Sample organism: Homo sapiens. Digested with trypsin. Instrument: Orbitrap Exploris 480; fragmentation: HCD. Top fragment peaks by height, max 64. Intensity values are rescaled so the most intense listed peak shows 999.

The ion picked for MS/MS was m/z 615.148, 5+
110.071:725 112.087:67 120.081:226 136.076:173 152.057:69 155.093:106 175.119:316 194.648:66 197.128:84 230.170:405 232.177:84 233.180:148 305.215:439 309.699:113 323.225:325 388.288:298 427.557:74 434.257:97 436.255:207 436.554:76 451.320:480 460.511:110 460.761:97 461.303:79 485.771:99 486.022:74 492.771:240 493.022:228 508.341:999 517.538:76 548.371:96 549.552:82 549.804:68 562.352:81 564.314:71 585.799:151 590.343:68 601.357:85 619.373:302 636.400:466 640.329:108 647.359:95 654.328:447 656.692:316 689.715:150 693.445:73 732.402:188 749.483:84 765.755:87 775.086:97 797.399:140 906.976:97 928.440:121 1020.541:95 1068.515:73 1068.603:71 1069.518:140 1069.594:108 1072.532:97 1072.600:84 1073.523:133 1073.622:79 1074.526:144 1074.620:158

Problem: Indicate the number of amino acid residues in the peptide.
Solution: Number of residues: 18.

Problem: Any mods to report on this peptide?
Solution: Yes, modified as follows: a TMTpro tag on the N-terminus, a TMTpro tag on K10 and a TMTpro tag on K18.

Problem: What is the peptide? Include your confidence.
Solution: [+304.2071]-MQASYREHVK[+304.2071]EVQQLQGK[+304.2071] (secure, 99%)

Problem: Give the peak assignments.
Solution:
110.07  imm H
112.09  imm R-NH3
136.08  imm Y
305.22  intact tag
436.26  b1
436.55  b8³⁺
451.32  y1
508.34  y2
562.35  internal-K[+304.2071]E
564.31  b2
585.80  b7²⁺
619.37  y3-NH3
636.40  y3
654.33  b8²⁺
656.69  b11³⁺
689.72  b12³⁺
732.40  b13³⁺
749.48  y4
775.09  b14³⁺

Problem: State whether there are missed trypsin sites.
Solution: 2: after R6 and K10.

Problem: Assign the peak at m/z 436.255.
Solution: The peak at m/z 436.255 is assigned to b1, which represents the first residue (M), charge 1+.

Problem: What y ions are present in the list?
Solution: y1, y2, y3 and y4.

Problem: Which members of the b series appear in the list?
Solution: b1, b2, b7, b8, b11, b12, b13 and b14.